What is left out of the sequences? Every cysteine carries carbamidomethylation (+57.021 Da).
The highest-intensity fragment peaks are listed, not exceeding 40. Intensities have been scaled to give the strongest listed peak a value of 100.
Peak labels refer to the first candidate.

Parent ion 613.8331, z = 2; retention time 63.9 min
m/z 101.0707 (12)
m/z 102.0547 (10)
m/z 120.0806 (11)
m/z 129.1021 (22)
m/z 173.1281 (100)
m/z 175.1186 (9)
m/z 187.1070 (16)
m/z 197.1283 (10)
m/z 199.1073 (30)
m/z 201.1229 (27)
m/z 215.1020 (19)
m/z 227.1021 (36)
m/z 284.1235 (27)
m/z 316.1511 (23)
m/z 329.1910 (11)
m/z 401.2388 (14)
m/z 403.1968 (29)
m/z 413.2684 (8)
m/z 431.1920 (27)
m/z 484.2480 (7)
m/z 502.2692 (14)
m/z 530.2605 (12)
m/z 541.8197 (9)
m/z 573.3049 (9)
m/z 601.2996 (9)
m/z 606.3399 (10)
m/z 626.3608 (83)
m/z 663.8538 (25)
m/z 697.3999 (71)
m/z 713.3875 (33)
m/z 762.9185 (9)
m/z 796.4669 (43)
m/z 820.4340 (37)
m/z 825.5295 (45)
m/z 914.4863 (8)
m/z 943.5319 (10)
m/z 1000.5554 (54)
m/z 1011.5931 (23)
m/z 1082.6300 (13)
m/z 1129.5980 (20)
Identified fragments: internal VT-CO at 173.1281, y6 at 626.3608, y7 at 697.3999, y10 at 1000.5554, y8 at 796.4669, b2 at 227.1021, a2 at 199.1073, a4 at 403.1968, b3 at 284.1235, b4 at 431.1920, internal VT at 201.1229, y11 at 1129.5980, b5 at 530.2605, Imm-F at 120.0806, y3 at 329.1910, y9 at 943.5319, internal PV at 197.1283, Imm-E at 102.0547, b6 at 601.2996, a6 at 573.3049, y1 at 175.1186
Candidates:
1. PEGFVAPVTPGR | 99%
Mods: none; Formula: C56H87N15O16; Intensity explained: 65%; Bond coverage: 8 of 11; Residues the ladder does not order: P7-T9, P10-G11

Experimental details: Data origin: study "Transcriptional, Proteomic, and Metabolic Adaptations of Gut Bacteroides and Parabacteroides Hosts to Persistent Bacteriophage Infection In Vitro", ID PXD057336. The proteins were cleaved with trypsin. The fragmentation method was HCD, and the measurements were made on Orbitrap Exploris 480.